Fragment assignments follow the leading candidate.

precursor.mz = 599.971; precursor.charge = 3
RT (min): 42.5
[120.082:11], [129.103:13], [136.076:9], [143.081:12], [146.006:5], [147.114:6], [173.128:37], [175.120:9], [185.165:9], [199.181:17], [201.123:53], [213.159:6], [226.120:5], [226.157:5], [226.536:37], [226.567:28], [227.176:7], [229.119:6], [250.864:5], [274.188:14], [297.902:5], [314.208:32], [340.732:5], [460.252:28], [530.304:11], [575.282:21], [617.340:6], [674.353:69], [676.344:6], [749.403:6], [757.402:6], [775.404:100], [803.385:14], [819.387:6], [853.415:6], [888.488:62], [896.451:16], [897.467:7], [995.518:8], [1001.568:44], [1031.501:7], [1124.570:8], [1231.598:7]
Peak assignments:
  175.120 y1 +R
  274.188 y2 +V
  460.252 y4 +GE
  575.282 y5 +D
  674.353 y6 +V
  803.385 y7 +E
  1031.501 y9 +EV
  1231.598 y11 +TV
  143.081 b2 +AA
  896.451 b9
  995.518 b10 +V
  1124.570 b11 +E
  226.120 b3-H2O
  749.403 b8-H2O
Ranked matches:
#1 AATSVHTVEVEVDGEVR 0.99
Mods: none; Calculated mass: 1796.8905 Da; Share of listed intensity explained: 29%; Backbone bonds with an ion: 10 of 16; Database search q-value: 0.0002; Source protein: Uncharacterized protein (FOMPIDRAFT_97285, S8ECV4); Precursor neutral mass: 1796.891 Da; Residues whose order the peaks leave open: T3-H6, T7-V8, G14-E15

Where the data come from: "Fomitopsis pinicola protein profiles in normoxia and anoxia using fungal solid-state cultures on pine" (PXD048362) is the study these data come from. The sample derives from Fomitopsis pinicola. Cleavage enzyme: trypsin. MS instrument: Orbitrap Exploris 480.